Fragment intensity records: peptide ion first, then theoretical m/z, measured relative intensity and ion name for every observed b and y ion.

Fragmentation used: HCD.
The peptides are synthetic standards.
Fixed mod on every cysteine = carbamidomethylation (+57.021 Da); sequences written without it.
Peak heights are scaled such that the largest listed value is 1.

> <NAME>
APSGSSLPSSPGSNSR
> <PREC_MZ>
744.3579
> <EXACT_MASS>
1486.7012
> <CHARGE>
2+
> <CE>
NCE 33
169.097, 0.07 <b2>
175.119, 0.02 <y1>
256.129, 0.04 <b3>
262.151, 0.10 <y2>
313.151, 0.05 <b4>
376.194, 0.01 <y3>
396.186, 0.01 <y8^2+>
400.183, 0.04 <b5>
444.712, 0.03 <y9^2+>
463.226, 0.01 <y4>
487.215, 0.03 <b6>
520.247, 0.01 <y5>
600.299, 0.12 <b7>
616.797, 0.01 <y13^2+>
617.300, 0.14 <y6>
697.352, 0.01 <b8>
704.332, 0.05 <y7>
708.839, 0.16 <y15^2+>
784.384, 0.01 <b9>
791.364, 0.05 <y8>
871.416, 0.05 <b10>
888.417, 1.00 <y9>
1001.501, 0.09 <y10>
1088.533, 0.10 <y11>
1175.565, 0.06 <y12>
1232.587, 0.06 <y13>
1319.619, 0.10 <y14>
END

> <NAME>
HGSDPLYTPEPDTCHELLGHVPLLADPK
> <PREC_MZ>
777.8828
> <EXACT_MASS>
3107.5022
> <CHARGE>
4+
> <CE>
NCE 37
147.113, 0.13 <y1>
195.088, 0.14 <b2>
244.166, 1.00 <y2>
247.603, 0.02 <b5^2+>
282.120, 0.04 <b3>
304.145, 0.01 <b6^2+>
359.193, 0.04 <y3>
385.677, 0.02 <b7^2+>
397.147, 0.54 <b4>
430.230, 0.05 <y4>
436.201, 0.04 <b8^2+>
494.199, 0.20 <b5>
543.314, 0.05 <y5>
607.283, 0.73 <b6>
656.398, 0.02 <y6>
753.451, 0.36 <y7>
770.347, 0.28 <b7>
852.519, 0.04 <y8>
854.357, 0.07 <b15^2+>
871.394, 0.12 <b8>
918.878, 0.04 <b16^2+>
968.447, 0.02 <b9>
975.420, 0.02 <b17^2+>
989.578, 0.02 <y9>
1006.517, 0.07 <y18^2+>
1031.962, 0.02 <b18^2+>
1046.599, 0.04 <y10>
1060.473, 0.02 <b19^2+>
1097.490, 0.04 <b10>
1119.565, 0.03 <y20^2+>
1159.683, 0.03 <y11>
1194.543, 0.01 <b11>
1457.718, 0.02 <y26^2+>
END

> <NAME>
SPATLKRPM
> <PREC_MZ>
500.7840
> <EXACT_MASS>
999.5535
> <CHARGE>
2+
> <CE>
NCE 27
150.058, 0.07 <y1>
185.092, 0.34 <b2>
247.111, 0.30 <y2>
256.129, 0.27 <b3>
357.177, 0.22 <b4>
373.223, 0.12 <y6^2+>
377.732, 0.12 <b7^2+>
403.212, 0.19 <y3>
408.742, 0.37 <y7^2+>
426.259, 0.07 <b8^2+>
457.268, 1.00 <y8^2+>
470.261, 0.11 <b5>
531.307, 0.60 <y4>
644.391, 0.50 <y5>
745.439, 0.70 <y6>
754.457, 0.21 <b7>
816.476, 0.67 <y7>
END

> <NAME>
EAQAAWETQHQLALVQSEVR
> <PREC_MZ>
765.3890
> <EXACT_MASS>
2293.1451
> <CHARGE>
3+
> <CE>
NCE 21
175.119, 0.11 <y1>
201.087, 0.05 <b2>
329.146, 0.15 <b3>
400.183, 0.10 <b4>
403.230, 0.07 <y3>
415.740, 0.07 <y7^2+>
471.220, 0.17 <b5>
490.262, 0.18 <y4>
618.321, 0.27 <y5>
640.786, 0.07 <b11^2+>
657.299, 0.11 <b6>
697.328, 0.14 <b12^2+>
717.389, 0.34 <y6>
732.847, 0.22 <b13^2+>
754.913, 0.26 <y13^2+>
786.342, 0.06 <b7>
789.389, 0.20 <b14^2+>
819.434, 0.41 <y14^2+>
830.473, 0.23 <y7>
838.923, 0.10 <b15^2+>
901.510, 0.28 <y8>
912.474, 1.00 <y15^2+>
947.992, 0.56 <y16^2+>
983.511, 0.62 <y17^2+>
1047.540, 0.08 <y18^2+>
END

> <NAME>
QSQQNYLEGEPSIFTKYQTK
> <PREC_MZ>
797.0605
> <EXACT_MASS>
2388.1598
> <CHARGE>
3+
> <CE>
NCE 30
147.113, 0.05 <y1>
216.098, 0.10 <b2>
248.160, 0.11 <y2>
344.156, 0.14 <b3>
376.219, 0.05 <y3>
458.250, 0.05 <y7^2+>
472.215, 0.03 <b4>
514.792, 0.06 <y8^2+>
539.282, 0.12 <y4>
558.308, 0.04 <y9^2+>
586.258, 0.05 <b5>
606.835, 1.00 <y10^2+>
667.377, 0.10 <y5>
671.356, 0.04 <y11^2+>
699.867, 0.29 <y12^2+>
749.321, 0.09 <b6>
764.388, 0.38 <y13^2+>
768.425, 0.17 <y6>
820.930, 0.37 <y14^2+>
862.405, 0.05 <b7>
902.462, 0.19 <y15^2+>
915.493, 0.38 <y7>
959.483, 0.20 <y16^2+>
991.448, 0.02 <b8>
1023.513, 0.10 <y17^2+>
1028.578, 0.09 <y8>
1048.469, 0.02 <b9>
1087.542, 0.04 <y18^2+>
1115.609, 0.12 <y9>
1131.058, 0.06 <y19^2+>
1177.512, 0.06 <b10>
1212.662, 0.62 <y10>
1398.726, 0.10 <y12>
1527.769, 0.05 <y13>
END

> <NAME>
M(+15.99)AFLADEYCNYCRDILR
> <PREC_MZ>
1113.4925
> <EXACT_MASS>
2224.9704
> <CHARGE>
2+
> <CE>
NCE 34
175.119, 0.32 <y1>
219.080, 0.07 <b2>
288.203, 0.05 <y2>
366.148, 0.11 <b3>
401.287, 0.31 <y3>
516.314, 0.05 <y4>
716.827, 0.30 <y10^2+>
781.348, 1.00 <y11^2+>
838.861, 0.08 <y12^2+>
930.922, 0.04 <y14^2+>
1004.456, 0.13 <y15^2+>
1039.975, 0.24 <y16^2+>
END